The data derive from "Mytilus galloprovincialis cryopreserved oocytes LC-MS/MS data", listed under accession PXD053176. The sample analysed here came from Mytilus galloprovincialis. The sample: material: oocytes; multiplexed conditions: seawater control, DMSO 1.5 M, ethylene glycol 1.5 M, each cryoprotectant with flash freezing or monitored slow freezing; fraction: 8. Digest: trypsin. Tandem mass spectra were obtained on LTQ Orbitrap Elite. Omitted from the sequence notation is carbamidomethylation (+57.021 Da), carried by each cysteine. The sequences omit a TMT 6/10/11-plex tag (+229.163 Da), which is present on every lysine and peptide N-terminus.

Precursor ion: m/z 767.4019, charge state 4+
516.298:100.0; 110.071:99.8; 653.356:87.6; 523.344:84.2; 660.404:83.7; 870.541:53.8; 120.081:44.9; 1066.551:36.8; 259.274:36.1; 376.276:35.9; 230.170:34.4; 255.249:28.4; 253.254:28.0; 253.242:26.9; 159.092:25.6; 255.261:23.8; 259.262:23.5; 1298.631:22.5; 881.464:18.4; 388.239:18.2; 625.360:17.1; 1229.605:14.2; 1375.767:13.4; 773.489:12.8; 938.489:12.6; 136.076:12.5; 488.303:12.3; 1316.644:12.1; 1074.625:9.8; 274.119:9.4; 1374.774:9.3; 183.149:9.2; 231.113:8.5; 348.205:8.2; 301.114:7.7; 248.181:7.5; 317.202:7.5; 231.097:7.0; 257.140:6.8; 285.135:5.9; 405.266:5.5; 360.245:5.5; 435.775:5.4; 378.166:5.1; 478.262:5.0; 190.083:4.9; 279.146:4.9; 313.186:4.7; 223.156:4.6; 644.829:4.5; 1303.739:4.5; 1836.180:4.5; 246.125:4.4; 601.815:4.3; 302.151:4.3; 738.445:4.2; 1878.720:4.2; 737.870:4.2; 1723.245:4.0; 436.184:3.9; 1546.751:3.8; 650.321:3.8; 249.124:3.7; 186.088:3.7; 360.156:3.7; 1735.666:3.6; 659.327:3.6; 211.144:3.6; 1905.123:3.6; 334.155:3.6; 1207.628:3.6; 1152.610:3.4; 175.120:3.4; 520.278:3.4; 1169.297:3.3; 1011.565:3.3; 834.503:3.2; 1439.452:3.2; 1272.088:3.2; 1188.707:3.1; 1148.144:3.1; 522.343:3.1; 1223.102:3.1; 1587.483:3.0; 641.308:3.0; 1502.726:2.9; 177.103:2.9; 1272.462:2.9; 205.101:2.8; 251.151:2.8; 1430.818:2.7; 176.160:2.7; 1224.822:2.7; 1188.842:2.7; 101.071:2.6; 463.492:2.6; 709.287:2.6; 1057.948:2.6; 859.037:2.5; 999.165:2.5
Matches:
1) SAQHIDGQYSWFTEIGFPIHFK: 99%
Error: -0.7 ppm | Precursor neutral mass: 3065.578 Da
Peak annotations:
imm. Q: 101.071
imm. H: 110.071
imm. F: 120.081
imm. Y: 136.076
imm. W: 159.092
int(PI-CO): 183.149
int(GQ): 186.088
int(PI): 211.144
int(HI-CO): 223.156
whole tag: 230.170
int(TE): 231.097
int(FT-H2O): 231.113
int(SW-CO): 246.125
int(FT): 249.124
int(HI): 251.151
int(HF-CO): 257.140
int(SW): 274.119
int(HF): 285.135
int(DGQ): 301.114
int(GFP): 302.151
b1: 317.202
int(WF): 334.155
int(PIH): 348.205
int(FTE-H2O): 360.156
a2: 360.245
y1: 376.276
int(FTE): 378.166
b2: 388.239
y5^2: 435.775
int(GQYS): 436.184
a3: 488.303
b3: 516.298
y2: 523.344
a4: 625.360
b4: 653.356
y3: 660.404
y4: 773.489
y5: 870.541
b6: 881.464
b7: 938.489
b8: 1066.551
y7: 1074.625
y18^2: 1207.628
b9: 1229.605
b10-H2O: 1298.631
b10: 1316.644
b11: 1502.726